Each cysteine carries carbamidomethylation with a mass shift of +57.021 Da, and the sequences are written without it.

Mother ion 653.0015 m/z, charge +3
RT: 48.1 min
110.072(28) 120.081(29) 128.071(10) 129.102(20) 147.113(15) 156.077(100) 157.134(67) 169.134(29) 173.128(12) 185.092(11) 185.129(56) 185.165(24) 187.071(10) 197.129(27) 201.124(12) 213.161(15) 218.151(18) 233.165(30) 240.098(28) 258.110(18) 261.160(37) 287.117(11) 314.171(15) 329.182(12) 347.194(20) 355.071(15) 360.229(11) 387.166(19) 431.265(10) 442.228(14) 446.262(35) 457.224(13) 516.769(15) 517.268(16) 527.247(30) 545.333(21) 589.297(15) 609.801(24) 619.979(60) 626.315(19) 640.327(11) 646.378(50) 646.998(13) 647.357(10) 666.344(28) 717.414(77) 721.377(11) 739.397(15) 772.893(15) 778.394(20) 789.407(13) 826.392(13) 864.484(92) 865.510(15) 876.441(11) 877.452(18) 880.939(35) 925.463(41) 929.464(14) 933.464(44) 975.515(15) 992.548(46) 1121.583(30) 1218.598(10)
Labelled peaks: 156.077 y1 +H; 287.117 y2 +M; 457.224 y4 +VA; 789.407 y7 +GFK; 876.441 y8 +S; 933.464 y9 +G; 516.769 y10^2+ +V; 1218.598 y12 +GE; 609.801 y12^2+; 666.344 y13^2+ +L; 772.893 y15^2+ +NV; 880.939 y17^2+ +SE; 929.464 y18^2+ +P; 619.979 y18^3+; 197.129 b2 +VP; 527.247 b5 +SEN; 626.315 b6 +V; 739.397 b7 +L; 925.463 b9 +GE; 169.134 a2; 646.998 precursor-H2O^3+; 640.327 internal-PSENVL; 110.072 immonium H; 120.081 immonium F; 517.268 y10^2+ M+1
Rank 1: VPSENVLGEVGSGFKVAMH
P(correct): 0.99
Lower-ranked matches: none in contention
PTMs: none; Theoretical neutral mass: 1955.9775 Da; Precursor mass error: +2.6 ppm; From protein: Very long-chain specific acyl-CoA dehydrogenase, mitochondrial (ACADVL, P49748); Position in protein: 317-335; Taxon: Homo sapiens; Precursor neutral mass: 1955.983 Da

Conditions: Species: Homo sapiens. Acquired with HCD fragmentation.